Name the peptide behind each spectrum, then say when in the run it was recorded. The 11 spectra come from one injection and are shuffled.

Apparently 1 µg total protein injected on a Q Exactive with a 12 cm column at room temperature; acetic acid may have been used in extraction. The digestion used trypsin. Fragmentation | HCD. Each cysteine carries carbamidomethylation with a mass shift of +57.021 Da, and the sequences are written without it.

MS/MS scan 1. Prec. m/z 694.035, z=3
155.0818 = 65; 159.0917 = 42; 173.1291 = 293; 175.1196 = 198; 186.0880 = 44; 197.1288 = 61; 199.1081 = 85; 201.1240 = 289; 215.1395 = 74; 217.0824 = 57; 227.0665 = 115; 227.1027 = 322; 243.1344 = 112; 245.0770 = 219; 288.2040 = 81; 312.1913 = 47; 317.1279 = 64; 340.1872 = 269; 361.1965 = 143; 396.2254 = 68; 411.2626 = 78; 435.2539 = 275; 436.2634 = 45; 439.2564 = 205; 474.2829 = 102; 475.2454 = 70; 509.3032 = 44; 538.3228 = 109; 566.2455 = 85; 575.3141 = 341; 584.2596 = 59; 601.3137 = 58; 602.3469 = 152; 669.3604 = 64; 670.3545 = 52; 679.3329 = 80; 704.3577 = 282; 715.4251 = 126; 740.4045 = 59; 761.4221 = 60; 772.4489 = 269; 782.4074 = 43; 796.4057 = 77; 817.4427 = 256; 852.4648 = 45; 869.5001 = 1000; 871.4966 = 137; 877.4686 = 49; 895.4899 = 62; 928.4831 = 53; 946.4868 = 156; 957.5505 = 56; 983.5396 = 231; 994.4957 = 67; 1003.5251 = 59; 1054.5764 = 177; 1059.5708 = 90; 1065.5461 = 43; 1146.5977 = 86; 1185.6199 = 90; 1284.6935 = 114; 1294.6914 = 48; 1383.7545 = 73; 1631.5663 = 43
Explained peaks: 155.0818 is int PG; 159.0917 is imm(W); 175.1196 is y1; 186.0880 is int AN; 199.1081 is int PE-CO; 215.1395 is int EI-CO; 217.0824 is a2; 227.0665 is b2-H2O; 227.1027 is int PE; 243.1344 is int EI; 245.0770 is b2; 317.1279 is int MAN; 340.1872 is int LPE; 361.1965 is y2; 396.2254 is int PGLQ; 435.2539 is y7^2; 439.2564 is int PEIV; 474.2829 is y3; 538.3228 is int PEIVV; 566.2455 is b5-H2O; 584.2596 is b5; 602.3469 is y4; 669.3604 is int PEIVVM; 679.3329 is b6-H2O; 715.4251 is y5; 740.4045 is y13-NH3^2; 772.4489 is y6; 796.4057 is b7; 852.4648 is y7-NH3; 869.5001 is y7; 877.4686 is b8-H2O; 895.4899 is b8; 983.5396 is y8; 1054.5764 is y9; 1185.6199 is y10; 1284.6935 is y11; 1383.7545 is y12
What it could be: {"EDLPEIVVMANPGLQIWR": 0.99}
RT: 84.8 min

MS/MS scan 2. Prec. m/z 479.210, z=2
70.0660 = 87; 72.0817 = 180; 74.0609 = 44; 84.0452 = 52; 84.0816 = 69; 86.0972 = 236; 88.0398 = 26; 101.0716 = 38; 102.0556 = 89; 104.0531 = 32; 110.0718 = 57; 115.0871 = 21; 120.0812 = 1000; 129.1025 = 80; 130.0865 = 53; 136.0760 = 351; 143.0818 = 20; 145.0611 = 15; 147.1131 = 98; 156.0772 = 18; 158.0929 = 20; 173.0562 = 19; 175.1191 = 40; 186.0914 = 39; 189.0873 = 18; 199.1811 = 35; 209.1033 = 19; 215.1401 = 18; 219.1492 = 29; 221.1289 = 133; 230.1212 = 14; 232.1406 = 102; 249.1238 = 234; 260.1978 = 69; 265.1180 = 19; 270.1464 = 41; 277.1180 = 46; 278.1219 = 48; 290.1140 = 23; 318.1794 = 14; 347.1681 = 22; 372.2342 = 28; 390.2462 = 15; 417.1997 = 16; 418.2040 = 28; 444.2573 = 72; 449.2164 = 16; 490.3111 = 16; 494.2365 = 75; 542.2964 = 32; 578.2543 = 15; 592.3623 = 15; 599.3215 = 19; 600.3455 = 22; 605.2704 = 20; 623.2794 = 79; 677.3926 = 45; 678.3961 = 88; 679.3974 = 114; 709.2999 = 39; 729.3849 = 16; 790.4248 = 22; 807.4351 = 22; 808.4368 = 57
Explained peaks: 74.0609 is a1; 84.0452 is imm(E-H2O); 84.0816 is imm(K-NH3); 102.0556 is imm(E); 104.0531 is imm(M); 120.0812 is imm(F); 129.1025 is y1-H2O; 130.0865 is y1-NH3; 147.1131 is y1; 221.1289 is a2; 249.1238 is b2; 318.1794 is y3; 449.2164 is y4; 578.2543 is y5; 709.2999 is y6
What it could be: {"TFMEMNGK": 0.90}
RT: 26.0 min

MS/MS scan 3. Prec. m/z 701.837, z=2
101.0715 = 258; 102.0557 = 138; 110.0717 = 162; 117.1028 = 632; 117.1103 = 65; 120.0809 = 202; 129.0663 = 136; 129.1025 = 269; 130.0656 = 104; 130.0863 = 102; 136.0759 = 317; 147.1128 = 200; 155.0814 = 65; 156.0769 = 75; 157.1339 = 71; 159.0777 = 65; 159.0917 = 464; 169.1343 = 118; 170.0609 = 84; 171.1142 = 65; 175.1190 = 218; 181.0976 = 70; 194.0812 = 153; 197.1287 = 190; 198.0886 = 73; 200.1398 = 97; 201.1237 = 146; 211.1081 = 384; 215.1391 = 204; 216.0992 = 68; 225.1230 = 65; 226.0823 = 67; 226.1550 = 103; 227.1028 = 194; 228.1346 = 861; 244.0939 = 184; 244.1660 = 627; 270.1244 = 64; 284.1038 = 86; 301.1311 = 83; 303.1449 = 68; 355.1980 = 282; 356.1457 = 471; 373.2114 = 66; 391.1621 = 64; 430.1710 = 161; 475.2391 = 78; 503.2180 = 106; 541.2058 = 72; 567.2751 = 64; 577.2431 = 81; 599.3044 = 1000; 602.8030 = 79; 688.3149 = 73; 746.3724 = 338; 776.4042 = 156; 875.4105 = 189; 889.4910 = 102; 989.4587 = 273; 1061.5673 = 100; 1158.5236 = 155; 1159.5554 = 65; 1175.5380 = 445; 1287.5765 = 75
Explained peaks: 101.0715 is imm(Q); 102.0557 is imm(E); 120.0809 is imm(F); 129.1025 is y1-H2O; 130.0863 is y1-NH3; 147.1128 is y1; 159.0917 is imm(W); 200.1398 is a2; 211.1081 is b2-NH3; 216.0992 is int NE-CO; 226.0823 is int NE-H2O; 226.1550 is y2-H2O; 227.1028 is int PE; 228.1346 is b2; 244.0939 is int NE; 244.1660 is y2; 301.1311 is int WN; 355.1980 is y3-H2O; 356.1457 is int PEE; 373.2114 is y3; 391.1621 is int NEF; 430.1710 is int WNE; 503.2180 is int EFPE; 577.2431 is int WNEF; 599.3044 is y5; 746.3724 is y6; 875.4105 is y7; 989.4587 is y8; 1175.5380 is y9
What it could be: {"VQWNEFPEEPK": 0.99}
RT: 44.8 min

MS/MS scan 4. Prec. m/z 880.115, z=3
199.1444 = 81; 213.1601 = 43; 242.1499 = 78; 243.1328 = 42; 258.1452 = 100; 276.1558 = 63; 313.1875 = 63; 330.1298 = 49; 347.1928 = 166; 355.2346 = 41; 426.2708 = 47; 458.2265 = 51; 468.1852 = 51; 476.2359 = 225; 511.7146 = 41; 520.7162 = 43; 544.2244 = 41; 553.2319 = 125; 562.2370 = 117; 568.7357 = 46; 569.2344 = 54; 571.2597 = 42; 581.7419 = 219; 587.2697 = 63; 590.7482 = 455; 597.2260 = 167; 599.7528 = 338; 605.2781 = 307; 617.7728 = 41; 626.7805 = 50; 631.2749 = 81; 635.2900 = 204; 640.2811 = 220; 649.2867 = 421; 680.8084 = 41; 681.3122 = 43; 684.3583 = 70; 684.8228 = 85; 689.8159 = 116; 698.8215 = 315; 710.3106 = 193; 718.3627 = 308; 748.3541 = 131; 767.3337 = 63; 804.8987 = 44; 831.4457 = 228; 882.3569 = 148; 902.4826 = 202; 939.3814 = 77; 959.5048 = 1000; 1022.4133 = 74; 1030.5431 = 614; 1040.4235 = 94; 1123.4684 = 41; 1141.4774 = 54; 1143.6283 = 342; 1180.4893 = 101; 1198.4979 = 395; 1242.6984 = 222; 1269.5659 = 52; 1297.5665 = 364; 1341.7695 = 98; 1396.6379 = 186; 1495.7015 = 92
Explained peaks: 199.1444 is int VV; 213.1601 is int VL; 242.1499 is int LAG; 243.1328 is int EI; 258.1452 is y2-H2O; 276.1558 is y2; 313.1875 is int LAGA; 330.1298 is int EEA; 347.1928 is y3; 355.2346 is int GVVV; 458.2265 is y4-H2O; 468.1852 is b4; 476.2359 is y4; 511.7146 is b10-H2O^2; 520.7162 is b10^2; 562.2370 is b11-H2O^2; 569.2344 is a5; 587.2697 is y5-H2O; 590.7482 is b12-H2O^2; 597.2260 is b5; 599.7528 is b12^2; 605.2781 is y5; 640.2811 is b13-H2O^2; 649.2867 is b13^2; 689.8159 is b14-H2O^2; 698.8215 is b14^2; 710.3106 is b6; 718.3627 is y6; 748.3541 is b15^2; 767.3337 is b7; 804.8987 is b16^2; 831.4457 is y7; 882.3569 is b8; 902.4826 is y8; 939.3814 is b9; 959.5048 is y9; 1022.4133 is b10-H2O; 1030.5431 is y10; 1040.4235 is b10; 1123.4684 is b11-H2O; 1141.4774 is b11; 1143.6283 is y11; 1180.4893 is b12-H2O; 1198.4979 is b12; 1242.6984 is y12; 1269.5659 is a13; 1297.5665 is b13; 1341.7695 is y13; 1396.6379 is b14; 1495.7015 is b15
What it could be: {"SQDHEIGDGTTGVVVLAGALLEEAEK": 0.99}
RT: 85.3 min

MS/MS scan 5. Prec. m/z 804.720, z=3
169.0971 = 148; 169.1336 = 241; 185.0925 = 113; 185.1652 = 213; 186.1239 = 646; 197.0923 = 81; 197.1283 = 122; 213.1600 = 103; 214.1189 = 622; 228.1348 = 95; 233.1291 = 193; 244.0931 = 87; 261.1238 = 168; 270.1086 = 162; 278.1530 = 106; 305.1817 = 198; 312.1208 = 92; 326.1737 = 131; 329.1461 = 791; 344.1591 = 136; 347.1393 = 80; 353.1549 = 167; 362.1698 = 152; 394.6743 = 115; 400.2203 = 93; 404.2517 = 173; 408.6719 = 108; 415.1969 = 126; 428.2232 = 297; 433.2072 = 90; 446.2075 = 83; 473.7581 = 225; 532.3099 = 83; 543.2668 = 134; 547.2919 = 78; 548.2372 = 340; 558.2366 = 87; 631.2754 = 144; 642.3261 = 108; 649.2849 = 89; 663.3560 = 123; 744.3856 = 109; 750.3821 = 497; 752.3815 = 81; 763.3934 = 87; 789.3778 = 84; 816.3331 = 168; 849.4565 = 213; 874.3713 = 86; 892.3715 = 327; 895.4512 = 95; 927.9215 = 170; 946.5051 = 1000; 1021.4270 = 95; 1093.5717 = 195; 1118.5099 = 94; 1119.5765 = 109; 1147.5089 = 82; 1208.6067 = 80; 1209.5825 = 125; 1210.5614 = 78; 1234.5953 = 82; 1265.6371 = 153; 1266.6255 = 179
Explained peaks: 169.1336 is int VP-CO; 186.1239 is a2; 197.0923 is b2-NH3; 197.1283 is int VP; 214.1189 is b2; 228.1348 is int QV; 233.1291 is int PY-CO; 244.0931 is int AGD; 261.1238 is int PY; 305.1817 is y3; 312.1208 is b3-NH3; 329.1461 is b3; 344.1591 is int PYT-H2O; 347.1393 is int SMQ; 362.1698 is int PYT; 404.2517 is y4; 433.2072 is int PYTA; 446.2075 is int VSMQ; 473.7581 is y9^2; 532.3099 is y5; 547.2919 is y10^2; 548.2372 is int PYTAD; 642.3261 is int PVSMQV; 649.2849 is int PYTADT; 663.3560 is y6; 750.3821 is y7; 789.3778 is b7; 849.4565 is y8; 946.5051 is y9; 1093.5717 is y10; 1208.6067 is y11; 1265.6371 is y12
What it could be: {"NVDVPYTADTAGDFPVSMQVSAK": 0.99}
RT: 57.8 min

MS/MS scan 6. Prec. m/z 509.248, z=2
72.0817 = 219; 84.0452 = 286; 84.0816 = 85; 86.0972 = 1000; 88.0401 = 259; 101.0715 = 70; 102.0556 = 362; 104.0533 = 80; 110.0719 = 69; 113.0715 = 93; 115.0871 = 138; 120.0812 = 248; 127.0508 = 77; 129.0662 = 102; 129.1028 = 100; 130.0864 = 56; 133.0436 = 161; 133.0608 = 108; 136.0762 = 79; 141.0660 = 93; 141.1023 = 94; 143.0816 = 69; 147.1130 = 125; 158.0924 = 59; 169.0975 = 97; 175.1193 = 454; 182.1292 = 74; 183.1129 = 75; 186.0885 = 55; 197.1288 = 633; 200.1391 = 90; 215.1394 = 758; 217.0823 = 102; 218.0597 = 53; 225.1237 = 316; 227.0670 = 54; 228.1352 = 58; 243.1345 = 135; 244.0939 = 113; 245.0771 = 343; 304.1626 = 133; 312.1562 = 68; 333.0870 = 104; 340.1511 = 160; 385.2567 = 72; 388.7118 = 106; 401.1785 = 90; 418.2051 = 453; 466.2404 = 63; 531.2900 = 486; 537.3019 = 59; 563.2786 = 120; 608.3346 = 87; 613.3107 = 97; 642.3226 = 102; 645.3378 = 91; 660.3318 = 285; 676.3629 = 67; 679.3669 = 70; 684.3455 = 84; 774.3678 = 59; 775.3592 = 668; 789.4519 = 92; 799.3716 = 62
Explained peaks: 84.0452 is imm(E-H2O); 86.0972 is imm(L/I); 88.0401 is imm(D); 102.0556 is a1; 158.0924 is y1-NH3; 175.1193 is y1; 200.1391 is int LN-CO; 215.1394 is a2; 217.0823 is int DE-CO; 225.1237 is b2-H2O; 227.0670 is int DE-H2O; 228.1352 is int LN; 243.1345 is b2; 244.0939 is int NE; 245.0771 is int DE; 304.1626 is y2; 340.1511 is b3-H2O; 401.1785 is y3-NH3; 418.2051 is y3; 531.2900 is y4; 642.3226 is y5-H2O; 660.3318 is y5; 775.3592 is y6
What it could be: {"ELDELNER": 0.99}
Probably co-isolated: CGDAFQYR (2+, m/z 508.72): 218.0597 is b2; 333.0870 is b3; 466.2404 is y3; 613.3107 is y4; 684.3455 is y5; 799.3716 is y6
RT: 22.5 min

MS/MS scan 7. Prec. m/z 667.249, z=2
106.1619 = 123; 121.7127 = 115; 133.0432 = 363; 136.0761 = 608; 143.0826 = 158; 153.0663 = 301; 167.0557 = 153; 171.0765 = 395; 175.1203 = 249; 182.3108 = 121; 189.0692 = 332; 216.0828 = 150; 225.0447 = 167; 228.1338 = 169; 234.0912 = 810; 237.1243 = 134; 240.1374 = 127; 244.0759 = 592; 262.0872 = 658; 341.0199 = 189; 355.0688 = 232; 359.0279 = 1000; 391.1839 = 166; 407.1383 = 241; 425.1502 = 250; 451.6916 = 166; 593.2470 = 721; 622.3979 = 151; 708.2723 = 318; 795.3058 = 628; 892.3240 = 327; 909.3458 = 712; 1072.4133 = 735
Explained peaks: 133.0432 is a1; 136.0761 is imm(Y); 175.1203 is y1; 234.0912 is a2; 244.0759 is b2-H2O; 262.0872 is b2; 407.1383 is b3-H2O; 425.1502 is b3; 593.2470 is y5; 708.2723 is y6; 795.3058 is y7; 892.3240 is y8-NH3; 909.3458 is y8; 1072.4133 is y9
What it could be: {"CTYNSDCGSNR": 0.99}
RT: 8.3 min

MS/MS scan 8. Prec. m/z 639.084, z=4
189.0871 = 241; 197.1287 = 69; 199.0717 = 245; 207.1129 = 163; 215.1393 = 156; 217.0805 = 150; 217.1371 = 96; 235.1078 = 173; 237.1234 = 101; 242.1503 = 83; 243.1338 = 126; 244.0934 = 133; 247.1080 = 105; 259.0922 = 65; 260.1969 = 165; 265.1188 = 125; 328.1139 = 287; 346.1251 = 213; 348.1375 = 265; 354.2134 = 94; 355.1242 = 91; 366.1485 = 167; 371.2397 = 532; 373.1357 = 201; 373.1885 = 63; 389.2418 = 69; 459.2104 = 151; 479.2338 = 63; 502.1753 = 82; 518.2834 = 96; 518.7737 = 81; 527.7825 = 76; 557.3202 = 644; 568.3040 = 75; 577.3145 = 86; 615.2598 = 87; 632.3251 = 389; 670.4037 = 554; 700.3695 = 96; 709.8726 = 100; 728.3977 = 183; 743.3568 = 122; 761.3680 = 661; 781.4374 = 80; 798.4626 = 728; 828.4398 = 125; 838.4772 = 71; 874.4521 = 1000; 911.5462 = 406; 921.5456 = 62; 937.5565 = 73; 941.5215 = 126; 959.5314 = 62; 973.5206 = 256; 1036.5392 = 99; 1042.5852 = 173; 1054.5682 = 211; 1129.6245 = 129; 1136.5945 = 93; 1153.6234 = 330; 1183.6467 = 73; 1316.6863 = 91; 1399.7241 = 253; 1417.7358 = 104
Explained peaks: 189.0871 is a2; 199.0717 is b2-H2O; 215.1393 is int EL-CO; 217.0805 is b2; 237.1234 is int YT-CO; 243.1338 is int EL; 244.0934 is int EN; 247.1080 is int YT-H2O; 259.0922 is int EE; 260.1969 is y2; 265.1188 is int YT; 328.1139 is b3-H2O; 346.1251 is b3; 355.1242 is int ENE-H2O; 373.1357 is int ENE; 389.2418 is y3; 459.2104 is b4; 502.1753 is int ENEE; 518.2834 is y4; 518.7737 is b9-H2O^2; 527.7825 is b9^2; 568.3040 is b10-H2O^2; 577.3145 is b10^2; 632.3251 is y5; 700.3695 is b12-H2O^2; 728.3977 is b6; 743.3568 is y6-H2O; 761.3680 is y6; 874.4521 is y7; 973.5206 is y8; 1036.5392 is b9-H2O; 1136.5945 is y9; 1153.6234 is b10; 1316.6863 is b11; 1399.7241 is b12-H2O; 1417.7358 is b12
What it could be: {"DTELIRPQTVYTYVLENEELK": 0.99}
Probably co-isolated: FSMLQIWPVR (2+, m/z 638.85): 235.1078 is b2; 366.1485 is b3; 371.2397 is y3; 479.2338 is b4; 557.3202 is y4; 670.4037 is y5; 798.4626 is y6; 911.5462 is y7; 1042.5852 is y8; 1129.6245 is y9
RT: 73.5 min

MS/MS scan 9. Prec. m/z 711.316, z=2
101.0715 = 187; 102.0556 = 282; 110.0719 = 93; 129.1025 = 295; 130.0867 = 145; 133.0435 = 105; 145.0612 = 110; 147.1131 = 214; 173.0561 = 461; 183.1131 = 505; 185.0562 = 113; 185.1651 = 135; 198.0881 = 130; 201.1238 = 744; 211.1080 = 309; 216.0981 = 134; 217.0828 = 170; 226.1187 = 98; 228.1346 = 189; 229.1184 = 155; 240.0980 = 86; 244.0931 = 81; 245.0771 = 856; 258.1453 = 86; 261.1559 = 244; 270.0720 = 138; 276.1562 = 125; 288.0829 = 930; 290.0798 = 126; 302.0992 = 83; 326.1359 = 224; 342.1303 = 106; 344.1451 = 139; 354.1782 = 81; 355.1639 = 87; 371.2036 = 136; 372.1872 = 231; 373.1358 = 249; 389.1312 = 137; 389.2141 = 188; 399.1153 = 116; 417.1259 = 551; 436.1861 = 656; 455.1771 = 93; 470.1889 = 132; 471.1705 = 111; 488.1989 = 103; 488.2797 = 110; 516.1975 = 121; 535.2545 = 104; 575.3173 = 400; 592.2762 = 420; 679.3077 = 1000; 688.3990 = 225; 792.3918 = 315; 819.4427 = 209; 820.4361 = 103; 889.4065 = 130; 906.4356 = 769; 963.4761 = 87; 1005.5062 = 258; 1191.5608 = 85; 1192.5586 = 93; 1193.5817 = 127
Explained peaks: 102.0556 is imm(E); 129.1025 is y1-H2O; 130.0867 is y1-NH3; 133.0435 is imm(C(cam)); 145.0612 is a2; 147.1131 is y1; 173.0561 is b2; 183.1131 is int LS-H2O; 201.1238 is int LS; 211.1080 is int EV-H2O; 217.0828 is int DE-CO; 228.1346 is int NL; 229.1184 is int EV; 245.0771 is int DE; 258.1453 is y2-H2O; 270.0720 is b3-H2O; 276.1562 is y2; 288.0829 is b3; 290.0798 is int CE; 302.0992 is int GDE; 326.1359 is int DEV-H2O; 344.1451 is int DEV; 372.1872 is int NLSG; 389.1312 is a4; 399.1153 is b4-H2O; 417.1259 is b4; 436.1861 is y3; 488.1989 is a5; 516.1975 is b5; 535.2545 is y4; 592.2762 is y5; 679.3077 is y6; 792.3918 is y7; 889.4065 is y8-NH3; 906.4356 is y8; 1005.5062 is y9
What it could be: {"DGDEVNLSGVCEK": 0.99}
RT: 31.5 min

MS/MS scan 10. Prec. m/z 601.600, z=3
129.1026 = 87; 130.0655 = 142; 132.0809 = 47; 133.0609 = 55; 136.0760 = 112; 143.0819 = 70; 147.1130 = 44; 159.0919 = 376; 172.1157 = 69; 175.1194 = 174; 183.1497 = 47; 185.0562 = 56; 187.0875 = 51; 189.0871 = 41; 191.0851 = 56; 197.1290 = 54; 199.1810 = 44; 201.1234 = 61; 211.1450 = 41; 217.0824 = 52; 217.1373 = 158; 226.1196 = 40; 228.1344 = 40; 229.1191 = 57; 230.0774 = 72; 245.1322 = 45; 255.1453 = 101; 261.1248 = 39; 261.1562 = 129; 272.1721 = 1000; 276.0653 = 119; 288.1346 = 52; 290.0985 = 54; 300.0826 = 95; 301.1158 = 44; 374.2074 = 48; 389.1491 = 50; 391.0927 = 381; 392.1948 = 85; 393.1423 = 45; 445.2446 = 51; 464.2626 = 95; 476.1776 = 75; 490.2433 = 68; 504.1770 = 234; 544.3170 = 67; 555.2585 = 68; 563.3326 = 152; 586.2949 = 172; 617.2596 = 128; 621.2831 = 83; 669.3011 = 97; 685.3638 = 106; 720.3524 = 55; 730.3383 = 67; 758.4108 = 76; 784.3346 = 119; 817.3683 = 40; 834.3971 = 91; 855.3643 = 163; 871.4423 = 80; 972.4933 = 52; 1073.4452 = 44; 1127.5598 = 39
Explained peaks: 129.1026 is y1-H2O; 136.0760 is imm(Y); 147.1130 is y1; 261.1562 is y2; 276.0653 is b2; 301.1158 is int ADN; 389.1491 is int CDI; 391.0927 is b3; 392.1948 is y3; 393.1423 is int DNY; 445.2446 is int LLSM; 476.1776 is a4; 504.1770 is b4; 555.2585 is y4; 617.2596 is b5; 669.3011 is y5; 730.3383 is b6; 784.3346 is y6; 817.3683 is b7; 855.3643 is y7; 1073.4452 is y9
What it could be: {"DCDILLSMADNYMNK": 0.99}
Probably co-isolated: MLSSDLWTWVQADPR (3+, m/z 602.30): 175.1194 is y1; 245.1322 is b2; 272.1721 is y2; 586.2949 is y5; 685.3638 is y6; 871.4423 is y7; 972.4933 is y8
RT: 75.1 min

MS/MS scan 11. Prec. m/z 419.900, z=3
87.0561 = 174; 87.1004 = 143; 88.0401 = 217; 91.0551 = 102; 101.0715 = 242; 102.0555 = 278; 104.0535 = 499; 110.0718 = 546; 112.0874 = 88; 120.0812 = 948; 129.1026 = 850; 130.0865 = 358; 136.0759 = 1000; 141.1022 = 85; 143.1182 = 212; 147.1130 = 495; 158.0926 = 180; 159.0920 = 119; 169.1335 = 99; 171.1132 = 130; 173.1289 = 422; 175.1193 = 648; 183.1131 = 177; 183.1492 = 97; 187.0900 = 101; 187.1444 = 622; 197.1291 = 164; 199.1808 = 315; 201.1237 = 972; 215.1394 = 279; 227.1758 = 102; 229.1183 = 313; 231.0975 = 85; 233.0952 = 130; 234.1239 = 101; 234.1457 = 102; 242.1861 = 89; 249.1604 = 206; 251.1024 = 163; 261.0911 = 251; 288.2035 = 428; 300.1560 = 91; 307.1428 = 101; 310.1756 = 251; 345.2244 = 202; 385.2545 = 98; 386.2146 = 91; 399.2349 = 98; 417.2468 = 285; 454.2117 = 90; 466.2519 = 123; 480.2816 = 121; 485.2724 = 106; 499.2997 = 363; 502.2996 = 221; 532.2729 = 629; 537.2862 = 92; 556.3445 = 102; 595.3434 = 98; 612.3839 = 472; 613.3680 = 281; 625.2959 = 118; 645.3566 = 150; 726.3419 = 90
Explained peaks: 88.0401 is imm(D); 101.0715 is imm(Q); 102.0555 is imm(E); 112.0874 is imm(R-NH3); 158.0926 is y1-NH3; 175.1193 is y1; 242.1861 is b2; 288.2035 is y2; 399.2349 is y3-H2O; 417.2468 is y3; 485.2724 is b4; 532.2729 is y4; 645.3566 is y5
What it could be: {"KLQDQLDELR": 0.99}
RT: 33.5 min